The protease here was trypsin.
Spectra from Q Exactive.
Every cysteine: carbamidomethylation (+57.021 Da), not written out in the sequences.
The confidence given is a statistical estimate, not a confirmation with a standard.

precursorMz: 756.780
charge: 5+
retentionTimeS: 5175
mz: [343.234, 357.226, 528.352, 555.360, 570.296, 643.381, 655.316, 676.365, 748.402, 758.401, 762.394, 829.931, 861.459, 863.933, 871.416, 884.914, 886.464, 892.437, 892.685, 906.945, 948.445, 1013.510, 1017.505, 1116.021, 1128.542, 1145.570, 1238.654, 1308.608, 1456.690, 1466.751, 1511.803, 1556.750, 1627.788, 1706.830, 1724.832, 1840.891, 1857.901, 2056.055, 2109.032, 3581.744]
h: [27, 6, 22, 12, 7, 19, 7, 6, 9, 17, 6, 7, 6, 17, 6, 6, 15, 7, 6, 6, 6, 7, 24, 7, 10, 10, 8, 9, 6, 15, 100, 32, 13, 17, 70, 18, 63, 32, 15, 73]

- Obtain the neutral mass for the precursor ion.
  In daltons, 3778.864, from (m/z − 1.00728) × 5.

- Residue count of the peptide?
  Peptide length = 35 residues.

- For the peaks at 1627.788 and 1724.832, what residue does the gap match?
  Difference 97.044, in line with proline (P) (residue mass 97.053).

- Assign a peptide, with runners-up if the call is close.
  VVVTRPGGEQGKEVIDGYGNPATFYQMQDN(deam)GKPVK - 0.98

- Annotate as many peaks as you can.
  3581.744 = y33, 1724.832 = y15, 2056.055 = b20, 1556.750 = y13, 343.234 = y3, 1017.505 = y9, 528.352 = y5, 643.381 = y6, 1840.891 = y34++, 758.401 = y7, 1706.830 = y15-H2O, 886.464 = y8, 1627.788 = y14, 555.360 = b5, 1145.570 = y10, 1128.542 = y10-NH3, 1308.608 = y11, 1116.021 = y20++, 357.226 = int. VTR, 861.459 = b17++, 948.445 = y17++